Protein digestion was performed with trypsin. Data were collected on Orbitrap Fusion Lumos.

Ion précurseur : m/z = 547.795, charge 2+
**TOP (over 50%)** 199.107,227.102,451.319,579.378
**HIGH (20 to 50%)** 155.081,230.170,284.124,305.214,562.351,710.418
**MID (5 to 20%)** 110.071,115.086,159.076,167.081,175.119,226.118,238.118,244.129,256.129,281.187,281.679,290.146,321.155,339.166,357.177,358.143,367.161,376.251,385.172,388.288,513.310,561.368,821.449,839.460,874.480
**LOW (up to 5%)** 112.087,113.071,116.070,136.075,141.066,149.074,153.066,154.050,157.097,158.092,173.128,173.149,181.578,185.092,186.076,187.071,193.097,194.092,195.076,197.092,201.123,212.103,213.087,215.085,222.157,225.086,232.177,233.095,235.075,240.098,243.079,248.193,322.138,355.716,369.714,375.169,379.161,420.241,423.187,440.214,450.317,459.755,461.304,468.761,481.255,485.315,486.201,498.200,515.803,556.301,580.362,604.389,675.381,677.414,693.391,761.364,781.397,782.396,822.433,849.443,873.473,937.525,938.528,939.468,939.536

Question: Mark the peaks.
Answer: 451.319 y1 +K[+304.2071] | 579.378 y2 +Q | 710.418 y3 +M | 839.460 y4 +E | 468.761 y5^2 +P | 159.076 b2 +TG | 256.129 b3 +P | 385.172 b4 +E | 561.368 y2-18 | 562.351 y2-17 | 693.391 y3-17 | 821.449 y4-18 | 822.433 y4-17 | 459.755 y5-18^2 | 141.066 b2-18 | 238.118 b3-18 | 367.161 b4-18 | 498.200 b5-18 | 357.177 a4 | 284.124 internal-GPE | 358.143 internal-PEM | 486.201 internal-PEMQ | 305.214 cleaved tag

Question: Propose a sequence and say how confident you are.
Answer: TGPEMQK[+304.2071]
Confidence in the match: confident, 98%

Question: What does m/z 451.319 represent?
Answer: The signal at m/z 451.319 is annotated y1: the last residue (K), charge 1+.